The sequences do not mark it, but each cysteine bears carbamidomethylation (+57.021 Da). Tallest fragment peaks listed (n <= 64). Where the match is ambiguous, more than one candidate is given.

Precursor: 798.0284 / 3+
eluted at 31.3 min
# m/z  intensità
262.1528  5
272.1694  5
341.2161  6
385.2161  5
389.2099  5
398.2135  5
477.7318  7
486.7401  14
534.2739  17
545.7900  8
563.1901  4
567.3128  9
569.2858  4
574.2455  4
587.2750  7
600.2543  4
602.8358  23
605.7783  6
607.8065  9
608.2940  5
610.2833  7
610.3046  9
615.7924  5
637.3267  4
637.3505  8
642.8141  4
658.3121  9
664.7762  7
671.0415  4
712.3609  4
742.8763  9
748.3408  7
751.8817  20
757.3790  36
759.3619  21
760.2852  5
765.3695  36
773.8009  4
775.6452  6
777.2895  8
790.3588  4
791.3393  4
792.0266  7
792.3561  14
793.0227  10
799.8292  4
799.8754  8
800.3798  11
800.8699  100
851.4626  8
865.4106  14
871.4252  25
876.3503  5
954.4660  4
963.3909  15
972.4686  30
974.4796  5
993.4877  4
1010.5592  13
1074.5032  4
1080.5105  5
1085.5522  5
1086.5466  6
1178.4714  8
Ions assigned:
  765.37 p-H3PO4+++
  757.38 b7
  972.47 b9
  871.43 b8
  534.27 b10-H2O++
  963.39 y8
  865.41 y8-H3PO4
  792.36 p-NH3+++
  486.74 b9++
  800.38 b15-NH3++ isotope
  607.81 b11++
  658.31 b6
  777.29 y6
  799.88 b15-NH3++
  1178.47 y10
  792.03 p-H2O+++
  587.28 b5
  610.28 y5
  477.73 b9-H2O++
  1086.55 b10 isotope
  876.35 y7
  1085.55 b10
  1080.51 y10-H3PO4
  385.22 b3
  398.21 y3
  993.49 y9-H3PO4
  642.81 b12-NH3++
  954.47 b9-H2O
  1074.50 b20-H3PO4++
What it could be:
1. RLDSDAVNTIESQSVS(+79.97)PDHNK (98%)
PTMs: phosphorylation on S16; Elemental formula: C94H155N30O41P; Theoretical neutral mass: 2391.0704 Da; Precursor mass error: -2.9 ppm; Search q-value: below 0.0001; Protein: tRNA dimethylallyltransferase (TRIT1, Q9H3H1); Species: Homo sapiens; Residues whose order the peaks leave open: R1-D3, S4-D5, S12-Q13, P17-D18, H19-K21

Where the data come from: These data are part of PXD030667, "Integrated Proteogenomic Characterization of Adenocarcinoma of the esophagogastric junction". The sample was sourced from Homo sapiens. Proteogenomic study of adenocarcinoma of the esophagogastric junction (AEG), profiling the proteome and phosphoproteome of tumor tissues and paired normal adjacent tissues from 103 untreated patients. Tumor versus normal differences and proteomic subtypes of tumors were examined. The protein sample was treated with trypsin for digestion. The experiment used autoflex as its mass spectrometer.